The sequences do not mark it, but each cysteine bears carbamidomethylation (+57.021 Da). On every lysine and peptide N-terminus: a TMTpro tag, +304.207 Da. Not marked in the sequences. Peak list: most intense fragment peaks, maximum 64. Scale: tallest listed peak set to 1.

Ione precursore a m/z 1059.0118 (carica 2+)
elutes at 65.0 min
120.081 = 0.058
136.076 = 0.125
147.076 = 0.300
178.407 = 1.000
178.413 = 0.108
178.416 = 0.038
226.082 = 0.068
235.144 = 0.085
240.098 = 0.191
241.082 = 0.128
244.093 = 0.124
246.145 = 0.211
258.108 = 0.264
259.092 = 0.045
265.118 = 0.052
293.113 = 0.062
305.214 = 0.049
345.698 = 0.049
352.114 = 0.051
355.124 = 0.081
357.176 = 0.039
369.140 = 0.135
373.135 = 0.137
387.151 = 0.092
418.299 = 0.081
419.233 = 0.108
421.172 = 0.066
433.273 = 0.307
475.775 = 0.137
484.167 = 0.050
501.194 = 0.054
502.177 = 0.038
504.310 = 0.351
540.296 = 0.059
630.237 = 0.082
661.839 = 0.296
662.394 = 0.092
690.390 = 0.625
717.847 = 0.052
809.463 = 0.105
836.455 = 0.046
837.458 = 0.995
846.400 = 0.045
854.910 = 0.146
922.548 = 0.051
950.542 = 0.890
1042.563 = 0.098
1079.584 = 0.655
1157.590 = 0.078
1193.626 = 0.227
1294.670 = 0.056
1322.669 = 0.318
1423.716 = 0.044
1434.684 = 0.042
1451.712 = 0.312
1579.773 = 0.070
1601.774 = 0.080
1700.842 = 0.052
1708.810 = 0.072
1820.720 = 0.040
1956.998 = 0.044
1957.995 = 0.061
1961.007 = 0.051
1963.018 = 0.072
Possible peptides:
1. QAWFIENEEQEYVQ, probability 99%
Modifications: only the fixed ones
Monoisotopic mass: 2116.0074 Da
Cleavages seen: 13 of 13
Observed mass: 2116.009 Da
Peptide ends: one end was not made by the enzyme
Residues whose order the peaks leave open: none
Labelled peaks:
ion	m/z
y1	147.076
y2	246.145
b1	433.273
b2	504.310
b3	690.390
b4	837.458
b5	950.542
b6	1079.584
b7	1193.626
b8	1322.669
b9	1451.712
b10	1579.773
b11	1708.810
b9-NH3	1434.684
a3	662.394
a4	809.463
a5	922.548
a8	1294.670
a9	1423.716
EN-H2O internal	226.082
EQ-H2O internal	240.098
EE-H2O internal	241.082
EN internal	244.093
EQ internal	258.108
EE internal	259.092
EY-CO internal	265.118
EY internal	293.113
ENE-H2O internal	355.124
IEN internal	357.176
EEQ-H2O internal	369.140
ENE internal	373.135
EEQ internal	387.151
QEY internal	421.172
NEEQ internal	501.194
ENEE internal	502.177
Imm-F	120.081
Imm-Y	136.076
cleaved tag	305.214

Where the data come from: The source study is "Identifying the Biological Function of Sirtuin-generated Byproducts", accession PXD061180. Sample organism: Homo sapiens. Recorded for this sample: strain: HCT116; material: cell lysate; extract: soluble fraction after 48-58 °C heat gradient; multiplexed treatments: water control, O-acetyl-ADP-ribose, ADP-ribose, nicotinamide, NAD, AMP (1 mM each). The enzyme used for digestion was trypsin. Spectra were recorded on Orbitrap Fusion Lumos using HCD fragmentation.